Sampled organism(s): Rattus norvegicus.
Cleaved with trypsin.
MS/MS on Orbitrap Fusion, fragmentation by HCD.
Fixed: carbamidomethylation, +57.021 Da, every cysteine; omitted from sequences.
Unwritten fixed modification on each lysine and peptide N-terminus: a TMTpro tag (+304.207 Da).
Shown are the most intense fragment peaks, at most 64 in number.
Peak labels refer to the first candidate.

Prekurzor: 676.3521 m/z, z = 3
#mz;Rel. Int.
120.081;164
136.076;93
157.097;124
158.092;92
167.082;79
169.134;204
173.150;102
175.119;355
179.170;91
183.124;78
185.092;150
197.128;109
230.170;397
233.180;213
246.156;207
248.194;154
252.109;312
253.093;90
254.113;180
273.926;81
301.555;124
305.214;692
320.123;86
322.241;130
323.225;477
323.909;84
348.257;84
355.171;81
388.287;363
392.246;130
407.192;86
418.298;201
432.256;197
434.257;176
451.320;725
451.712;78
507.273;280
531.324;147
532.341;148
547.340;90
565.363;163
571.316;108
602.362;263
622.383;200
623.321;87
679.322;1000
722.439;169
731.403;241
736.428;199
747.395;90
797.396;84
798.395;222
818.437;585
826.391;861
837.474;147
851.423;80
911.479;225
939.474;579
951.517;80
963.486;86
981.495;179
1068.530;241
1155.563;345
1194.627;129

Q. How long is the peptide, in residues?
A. It contains 13 residues.

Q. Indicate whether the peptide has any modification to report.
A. No.

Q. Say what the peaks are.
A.
451.320,y1 +K
565.363,y2 +N
622.383,y3 +G
736.428,y4 +N
837.474,y5 +T
951.517,y6 +N
392.246,b1 +S
507.273,b2 +D
679.322,b4 +GD
826.391,b5 +F
939.474,b6 +L
798.395,a5
911.479,a6
320.123,int(GDF)
120.081,Imm-F
305.214,cleaved tag

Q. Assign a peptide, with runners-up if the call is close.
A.
* SDGDFLHNTNGNK: 99%

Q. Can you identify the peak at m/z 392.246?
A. You are looking at b1 at m/z 392.246, which corresponds to the first residue (S), charge 1+.